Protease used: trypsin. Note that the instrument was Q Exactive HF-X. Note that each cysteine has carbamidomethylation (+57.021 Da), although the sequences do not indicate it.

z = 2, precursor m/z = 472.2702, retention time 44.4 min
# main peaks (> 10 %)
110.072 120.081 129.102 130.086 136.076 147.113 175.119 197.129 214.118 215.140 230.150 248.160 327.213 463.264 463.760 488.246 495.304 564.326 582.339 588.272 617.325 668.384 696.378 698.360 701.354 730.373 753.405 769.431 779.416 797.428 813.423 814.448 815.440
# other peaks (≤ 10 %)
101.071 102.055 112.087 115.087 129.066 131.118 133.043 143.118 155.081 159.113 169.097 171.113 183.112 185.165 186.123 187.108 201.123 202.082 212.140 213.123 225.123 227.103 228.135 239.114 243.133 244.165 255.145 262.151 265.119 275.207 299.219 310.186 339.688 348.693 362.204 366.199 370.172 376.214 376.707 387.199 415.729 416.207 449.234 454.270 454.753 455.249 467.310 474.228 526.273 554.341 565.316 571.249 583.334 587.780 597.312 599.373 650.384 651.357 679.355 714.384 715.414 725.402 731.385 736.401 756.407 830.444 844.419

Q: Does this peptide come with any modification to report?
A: None to report.

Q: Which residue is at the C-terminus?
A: Lysine (K).

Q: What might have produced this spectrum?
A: LGRPASNTK (confident, 99%)

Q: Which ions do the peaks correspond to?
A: 147.113 [y1]; 248.160 [y2]; 362.204 [y3]; 449.234 [y4]; 225.123 [y4++]; 617.325 [y6]; 830.444 [y8]; 415.729 [y8++]; 171.113 [b2]; 327.213 [b3]; 495.304 [b5]; 582.339 [b6]; 696.378 [b7]; 348.693 [b7++]; 797.428 [b8]; 129.102 [y1-H2O]; 130.086 [y1-NH3]; 230.150 [y2-H2O]; 756.407 [y7-NH3]; 813.423 [y8-NH3]; 310.186 [b3-NH3]; 564.326 [b6-H2O]; 565.316 [b6-NH3]; 679.355 [b7-NH3]; 339.688 [b7-H2O++]; 779.416 [b8-H2O]; 143.118 [a2]; 299.219 [a3]; 467.310 [a5]; 554.341 [a6]; 668.384 [a7]; 769.431 [a8]; 463.264 [precursor-H2O++]; 463.760 [precursor-NH3++]; 169.097 [int. PA]; 202.082 [int. SN]; 370.172 [int. PASN]; 112.087 [immonium R-NH3]

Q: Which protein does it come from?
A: 40S ribosomal protein S8 (DPMN_022731, A0A9D4SBX3, Dreissena polymorpha), residues 29 to 37.

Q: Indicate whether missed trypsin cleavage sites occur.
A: No missed sites.